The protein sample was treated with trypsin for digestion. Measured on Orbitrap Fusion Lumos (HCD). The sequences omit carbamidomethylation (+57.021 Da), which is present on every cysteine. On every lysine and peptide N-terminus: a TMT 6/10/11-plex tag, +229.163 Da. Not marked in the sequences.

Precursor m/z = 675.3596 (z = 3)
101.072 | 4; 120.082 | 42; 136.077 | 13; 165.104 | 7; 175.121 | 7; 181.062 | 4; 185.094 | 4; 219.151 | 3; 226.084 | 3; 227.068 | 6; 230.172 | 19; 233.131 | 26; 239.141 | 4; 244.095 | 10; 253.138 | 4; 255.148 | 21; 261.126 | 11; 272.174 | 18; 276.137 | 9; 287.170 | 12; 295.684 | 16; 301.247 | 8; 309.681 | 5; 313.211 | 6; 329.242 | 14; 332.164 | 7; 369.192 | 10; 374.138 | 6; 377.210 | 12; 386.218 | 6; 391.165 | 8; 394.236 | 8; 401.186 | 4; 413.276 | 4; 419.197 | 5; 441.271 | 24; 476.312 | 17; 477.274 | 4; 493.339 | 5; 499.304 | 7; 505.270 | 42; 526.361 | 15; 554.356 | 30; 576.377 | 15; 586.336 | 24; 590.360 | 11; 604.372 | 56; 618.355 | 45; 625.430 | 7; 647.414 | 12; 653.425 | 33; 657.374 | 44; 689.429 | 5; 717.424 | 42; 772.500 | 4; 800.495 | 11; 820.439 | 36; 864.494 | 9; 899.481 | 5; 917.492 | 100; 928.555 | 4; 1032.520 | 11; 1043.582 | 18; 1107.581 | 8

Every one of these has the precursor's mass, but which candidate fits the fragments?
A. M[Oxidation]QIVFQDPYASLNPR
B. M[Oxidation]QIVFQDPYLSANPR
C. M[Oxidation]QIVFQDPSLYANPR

Answer: A
Matched b and y ions stand at 15 for A, 13 for B and 12 for C.

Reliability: 0.99
Annotated peaks: 101.072 = imm(Q), 120.082 = imm(F), 136.077 = imm(Y), 175.121 = y(1)+, 230.172 = cleaved tag, 233.131 = int. PY-CO, 244.095 = int. QD, 255.148 = y(2)-NH3+, 261.126 = int. PY, 272.174 = y(2)+, 276.137 = int. FQ, 332.164 = int. PYA, 369.192 = y(3)-NH3+, 377.210 = b(1)+, 386.218 = y(3)+, 391.165 = int. FQD, 419.197 = int. PYAS, 441.271 = b(2)-CH4SO+, 477.274 = a(2)+, 499.304 = y(4)+, 505.270 = b(2)+, 554.356 = b(3)-CH4SO+, 586.336 = y(5)+, 590.360 = a(3)+, 618.355 = b(3)+, 653.425 = b(4)-CH4SO+, 657.374 = y(6)+, 689.429 = a(4)+, 717.424 = b(4)+, 800.495 = b(5)-CH4SO+, 820.439 = y(7)+, 864.494 = b(5)+, 899.481 = y(8)-H2O+, 917.492 = y(8)+, 928.555 = b(6)-CH4SO+, 1032.520 = y(9)+, 1043.582 = b(7)-CH4SO+, 1107.581 = b(7)+